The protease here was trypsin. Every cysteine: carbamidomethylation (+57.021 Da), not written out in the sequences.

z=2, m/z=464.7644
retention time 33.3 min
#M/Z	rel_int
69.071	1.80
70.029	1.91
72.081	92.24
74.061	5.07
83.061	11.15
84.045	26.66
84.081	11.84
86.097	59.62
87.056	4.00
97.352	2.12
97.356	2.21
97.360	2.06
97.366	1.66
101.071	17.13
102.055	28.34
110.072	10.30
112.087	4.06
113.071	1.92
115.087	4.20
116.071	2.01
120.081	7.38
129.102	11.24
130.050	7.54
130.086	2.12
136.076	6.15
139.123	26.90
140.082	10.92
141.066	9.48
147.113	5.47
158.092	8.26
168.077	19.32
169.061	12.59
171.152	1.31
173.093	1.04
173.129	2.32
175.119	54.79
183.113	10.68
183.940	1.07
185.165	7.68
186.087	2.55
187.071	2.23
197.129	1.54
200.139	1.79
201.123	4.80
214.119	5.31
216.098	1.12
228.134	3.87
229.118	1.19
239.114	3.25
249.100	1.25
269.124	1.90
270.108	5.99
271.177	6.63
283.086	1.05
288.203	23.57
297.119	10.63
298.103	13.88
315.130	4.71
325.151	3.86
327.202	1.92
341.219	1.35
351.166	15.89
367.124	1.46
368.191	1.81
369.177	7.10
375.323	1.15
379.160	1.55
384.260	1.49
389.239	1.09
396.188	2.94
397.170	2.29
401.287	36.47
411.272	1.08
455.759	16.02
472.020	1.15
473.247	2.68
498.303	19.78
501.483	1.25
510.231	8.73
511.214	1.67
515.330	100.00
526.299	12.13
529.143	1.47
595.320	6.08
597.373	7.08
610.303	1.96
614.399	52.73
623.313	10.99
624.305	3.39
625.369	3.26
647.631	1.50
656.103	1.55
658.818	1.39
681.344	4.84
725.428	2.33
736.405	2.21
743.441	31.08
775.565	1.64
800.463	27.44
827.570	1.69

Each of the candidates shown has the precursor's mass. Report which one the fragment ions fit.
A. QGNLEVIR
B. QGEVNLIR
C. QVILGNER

Result: B, QGEVNLIR.

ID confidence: 99%
Peak assignments: [(515.330, "y(4)+"), (72.081, "V immonium"), (86.097, "L/I immonium"), (175.119, "y(1)+"), (614.399, "y(5)+"), (401.287, "y(3)+"), (743.441, "y(6)+"), (102.055, "E immonium"), (800.463, "y(7)+"), (84.045, "E-H2O immonium"), (288.203, "y(2)+"), (498.303, "y(4)-NH3+"), (168.077, "b(2)-H2O+"), (101.071, "a(1)+"), (455.759, "prec-H2O++"), (298.103, "b(3)-NH3+"), (169.061, "b(2)-NH3+"), (623.313, "b(6)-H2O+"), (297.119, "b(3)-H2O+"), (510.231, "b(5)-H2O+"), (158.092, "a(2)+"), (597.373, "y(5)-NH3+"), (271.177, "y(2)-NH3+"), (214.119, "int. VN"), (201.123, "int. EV-CO"), (315.130, "b(3)+"), (112.087, "R-NH3 immonium"), (87.056, "N immonium"), (228.134, "int. NL"), (396.188, "b(4)-H2O+"), (186.087, "b(2)+"), (725.428, "y(6)-H2O+"), (397.170, "b(4)-NH3+"), (187.071, "int. GE"), (736.405, "b(7)-H2O+"), (327.202, "int. VNL"), (200.139, "int. NL-CO"), (511.214, "b(5)-NH3+"), (384.260, "y(3)-NH3+"), (341.219, "int. NLI"), (229.118, "int. EV")]